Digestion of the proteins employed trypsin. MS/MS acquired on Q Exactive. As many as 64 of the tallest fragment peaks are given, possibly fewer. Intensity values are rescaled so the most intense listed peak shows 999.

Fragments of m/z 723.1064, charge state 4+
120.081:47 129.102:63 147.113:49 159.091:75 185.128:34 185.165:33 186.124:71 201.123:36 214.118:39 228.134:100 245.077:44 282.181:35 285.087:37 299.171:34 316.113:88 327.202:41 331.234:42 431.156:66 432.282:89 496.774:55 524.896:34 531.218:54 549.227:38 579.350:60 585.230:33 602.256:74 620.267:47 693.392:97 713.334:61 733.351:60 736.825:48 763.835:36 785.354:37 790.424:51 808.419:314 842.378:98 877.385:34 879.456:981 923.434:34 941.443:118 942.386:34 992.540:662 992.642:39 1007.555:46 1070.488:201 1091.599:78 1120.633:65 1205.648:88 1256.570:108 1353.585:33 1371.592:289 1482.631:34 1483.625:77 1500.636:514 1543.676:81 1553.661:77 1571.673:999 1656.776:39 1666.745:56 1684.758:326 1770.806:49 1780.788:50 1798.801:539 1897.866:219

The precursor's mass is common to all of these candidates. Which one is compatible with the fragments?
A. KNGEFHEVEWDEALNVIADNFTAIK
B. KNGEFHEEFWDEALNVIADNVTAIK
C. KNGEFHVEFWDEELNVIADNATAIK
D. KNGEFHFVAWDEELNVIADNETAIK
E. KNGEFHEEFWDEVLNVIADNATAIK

A, namely KNGEFHEVEWDEALNVIADNFTAIK.

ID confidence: 99%
Identified fragments: y1 = 147.113, y3 = 331.234, y4 = 432.282, y5 = 579.350, y6 = 693.392, y7 = 808.419, y8 = 879.456, y9 = 992.540, y9^2 = 496.774, y10 = 1091.599, y11 = 1205.648, b6 = 713.334, b7 = 842.378, b8 = 941.443, b9 = 1070.488, b10 = 1256.570, b11 = 1371.592, b12 = 1500.636, b13 = 1571.673, b14 = 1684.758, b15 = 1798.801, b16 = 1897.866, y1-H2O = 129.102, b8-H2O = 923.434, b11-H2O = 1353.585, b12-H2O = 1482.631, b13-H2O = 1553.661, b14-H2O = 1666.745, b15-H2O = 1780.788, a13 = 1543.676, a15 = 1770.806, AL internal = 185.128, NV-CO internal = 186.124, NV internal = 214.118, LN internal = 228.134, DE internal = 245.077, ALN internal = 299.171, DEA internal = 316.113, LNV internal = 327.202, EWD internal = 431.156, imm(F) = 120.081, imm(W) = 159.091